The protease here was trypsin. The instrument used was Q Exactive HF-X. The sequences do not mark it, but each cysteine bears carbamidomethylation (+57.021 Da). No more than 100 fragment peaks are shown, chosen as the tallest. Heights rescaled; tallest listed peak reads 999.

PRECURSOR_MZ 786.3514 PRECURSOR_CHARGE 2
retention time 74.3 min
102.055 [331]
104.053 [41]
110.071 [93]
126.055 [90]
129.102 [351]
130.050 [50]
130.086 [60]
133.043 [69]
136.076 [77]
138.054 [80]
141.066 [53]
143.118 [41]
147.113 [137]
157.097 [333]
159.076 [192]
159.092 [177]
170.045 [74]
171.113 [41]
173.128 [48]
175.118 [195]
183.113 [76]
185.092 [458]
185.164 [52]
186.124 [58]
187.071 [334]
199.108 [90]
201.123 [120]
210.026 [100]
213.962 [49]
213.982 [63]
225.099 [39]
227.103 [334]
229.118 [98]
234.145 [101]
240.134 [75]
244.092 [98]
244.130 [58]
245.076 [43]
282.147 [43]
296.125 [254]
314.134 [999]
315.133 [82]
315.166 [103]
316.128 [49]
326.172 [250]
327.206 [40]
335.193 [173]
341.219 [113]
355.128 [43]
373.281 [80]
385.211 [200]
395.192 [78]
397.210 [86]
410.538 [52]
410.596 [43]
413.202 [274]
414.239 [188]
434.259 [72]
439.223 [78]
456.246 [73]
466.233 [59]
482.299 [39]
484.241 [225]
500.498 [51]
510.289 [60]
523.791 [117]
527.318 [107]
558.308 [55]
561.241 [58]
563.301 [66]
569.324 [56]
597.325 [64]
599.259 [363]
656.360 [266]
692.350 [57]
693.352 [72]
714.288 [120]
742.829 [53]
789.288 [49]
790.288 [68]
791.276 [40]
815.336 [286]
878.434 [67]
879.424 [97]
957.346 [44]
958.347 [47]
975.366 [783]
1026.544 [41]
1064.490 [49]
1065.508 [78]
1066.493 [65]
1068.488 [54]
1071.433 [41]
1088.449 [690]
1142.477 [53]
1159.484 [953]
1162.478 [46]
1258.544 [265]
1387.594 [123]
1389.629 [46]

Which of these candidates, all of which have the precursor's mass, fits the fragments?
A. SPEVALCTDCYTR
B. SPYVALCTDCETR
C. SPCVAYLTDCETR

Answer: A
How many b and y ions does each candidate match? 16 for A, 4 for B and 4 for C.

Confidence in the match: high
Peak annotations: 102.055 -> imm. E; 133.043 -> imm. C(cam); 136.076 -> imm. Y; 143.118 -> int(VA-CO); 157.097 -> a2; 171.113 -> int(VA); 175.118 -> y1; 185.092 -> b2; 199.108 -> int(PE-CO); 201.123 -> int(EV-CO); 227.103 -> int(PE); 229.118 -> int(EV); 296.125 -> b3-H2O; 314.134 -> b3; 326.172 -> int(PEV); 385.211 -> a4; 395.192 -> b4-H2O; 397.210 -> int(PEVA); 413.202 -> b4; 439.223 -> y3; 456.246 -> a5; 466.233 -> b5-H2O; 484.241 -> b5; 510.289 -> int(PEVAL); 597.325 -> b6; 599.259 -> y4; 714.288 -> y5; 742.829 -> y12 2+; 815.336 -> y6; 957.346 -> y7-H2O; 958.347 -> y7-NH3; 975.366 -> y7; 1071.433 -> y8-NH3; 1088.449 -> y8; 1159.484 -> y9; 1258.544 -> y10; 1387.594 -> y11